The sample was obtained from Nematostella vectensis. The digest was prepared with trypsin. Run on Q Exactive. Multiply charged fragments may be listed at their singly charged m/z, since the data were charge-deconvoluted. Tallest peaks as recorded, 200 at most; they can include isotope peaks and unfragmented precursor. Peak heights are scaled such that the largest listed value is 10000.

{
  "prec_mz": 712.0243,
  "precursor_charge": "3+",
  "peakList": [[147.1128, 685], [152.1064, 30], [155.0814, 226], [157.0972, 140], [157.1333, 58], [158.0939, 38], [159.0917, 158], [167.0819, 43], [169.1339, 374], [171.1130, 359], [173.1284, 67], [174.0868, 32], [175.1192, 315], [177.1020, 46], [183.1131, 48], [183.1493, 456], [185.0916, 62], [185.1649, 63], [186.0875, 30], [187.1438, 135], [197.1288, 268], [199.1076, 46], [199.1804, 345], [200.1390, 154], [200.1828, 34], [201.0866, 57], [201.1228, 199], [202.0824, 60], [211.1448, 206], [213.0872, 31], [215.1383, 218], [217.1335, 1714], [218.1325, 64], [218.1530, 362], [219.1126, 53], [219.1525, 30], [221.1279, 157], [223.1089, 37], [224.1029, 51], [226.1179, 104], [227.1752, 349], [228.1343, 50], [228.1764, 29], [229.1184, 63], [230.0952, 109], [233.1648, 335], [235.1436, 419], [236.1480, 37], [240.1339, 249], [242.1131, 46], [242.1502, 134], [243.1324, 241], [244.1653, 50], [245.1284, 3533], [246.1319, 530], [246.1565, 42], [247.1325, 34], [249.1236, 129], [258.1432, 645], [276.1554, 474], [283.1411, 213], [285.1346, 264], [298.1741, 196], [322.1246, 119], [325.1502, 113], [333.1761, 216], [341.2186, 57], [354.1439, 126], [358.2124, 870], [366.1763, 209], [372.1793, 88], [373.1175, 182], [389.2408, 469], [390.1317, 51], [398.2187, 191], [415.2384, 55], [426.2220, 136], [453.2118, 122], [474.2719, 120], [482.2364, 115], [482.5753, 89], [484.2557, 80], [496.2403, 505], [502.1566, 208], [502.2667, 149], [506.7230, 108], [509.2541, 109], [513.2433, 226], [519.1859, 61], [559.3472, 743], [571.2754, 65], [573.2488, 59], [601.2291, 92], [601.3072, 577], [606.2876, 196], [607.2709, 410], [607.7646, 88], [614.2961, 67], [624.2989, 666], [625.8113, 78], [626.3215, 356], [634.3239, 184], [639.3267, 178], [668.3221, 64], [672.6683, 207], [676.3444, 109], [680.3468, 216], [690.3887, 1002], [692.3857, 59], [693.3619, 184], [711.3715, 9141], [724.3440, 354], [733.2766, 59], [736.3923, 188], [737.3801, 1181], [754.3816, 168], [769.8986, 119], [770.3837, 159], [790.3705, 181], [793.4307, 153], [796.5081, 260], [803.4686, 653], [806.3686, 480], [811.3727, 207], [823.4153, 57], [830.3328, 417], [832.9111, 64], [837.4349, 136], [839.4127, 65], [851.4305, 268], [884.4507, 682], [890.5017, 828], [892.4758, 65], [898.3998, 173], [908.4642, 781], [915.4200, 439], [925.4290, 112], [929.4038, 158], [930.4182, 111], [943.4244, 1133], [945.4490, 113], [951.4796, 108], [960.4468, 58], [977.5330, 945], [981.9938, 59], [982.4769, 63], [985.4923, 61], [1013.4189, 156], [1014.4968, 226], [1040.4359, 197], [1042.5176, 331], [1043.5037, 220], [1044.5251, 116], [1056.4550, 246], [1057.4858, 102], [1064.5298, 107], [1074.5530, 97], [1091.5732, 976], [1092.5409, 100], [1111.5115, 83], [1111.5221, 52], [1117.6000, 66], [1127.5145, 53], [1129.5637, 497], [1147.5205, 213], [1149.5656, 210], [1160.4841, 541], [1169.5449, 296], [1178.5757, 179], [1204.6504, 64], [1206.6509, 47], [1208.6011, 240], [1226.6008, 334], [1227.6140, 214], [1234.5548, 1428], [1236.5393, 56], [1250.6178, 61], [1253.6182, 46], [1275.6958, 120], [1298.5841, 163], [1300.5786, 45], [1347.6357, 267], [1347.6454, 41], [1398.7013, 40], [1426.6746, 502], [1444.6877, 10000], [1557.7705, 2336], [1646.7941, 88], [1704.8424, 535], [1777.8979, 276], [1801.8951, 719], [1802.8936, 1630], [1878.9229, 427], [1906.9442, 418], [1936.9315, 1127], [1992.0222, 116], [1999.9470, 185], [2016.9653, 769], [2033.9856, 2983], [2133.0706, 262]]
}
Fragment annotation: 147.11 y1 +K, 218.15 y2 +A, 333.18 y3 +D, 496.24 y4 +Y, 624.30 y5 +Q, 737.38 y6 +I, 884.45 y7 +F, 985.49 y8 +T, 1042.52 y9 +G, 1129.56 y10 +S, 1226.60 y11 +P, 155.08 b2 +GP, 283.14 b3 +Q, 680.35 b6 +LFH, 793.43 b7 +L, 908.46 b8 +D, 1092.54 b10 +PS, 1149.57 b11 +G, 1250.62 b12 +T, 625.81 b12²⁺, 1801.90 b16, 200.14 y2-H2O, 201.12 y2-NH3, 606.29 y5-H2O, 607.27 y5-NH3, 484.26 y8-H2O²⁺, 513.24 y9-NH3²⁺, 1208.60 y11-H2O, 981.99 y17-NH3²⁺, 1074.55 b10-H2O, 1227.61 y11 13C
Assignment: GPQLFHLDPSGTFIQYDAK
Chance of being right: 99%
Mods: none
Chemical formula: C99H144N24O29
Calculated monoisotopic mass: 2133.0531 Da
Mass error: -1.0 ppm
Share of listed intensity explained: 13%
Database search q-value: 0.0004
Measured neutral mass: 2133.051 Da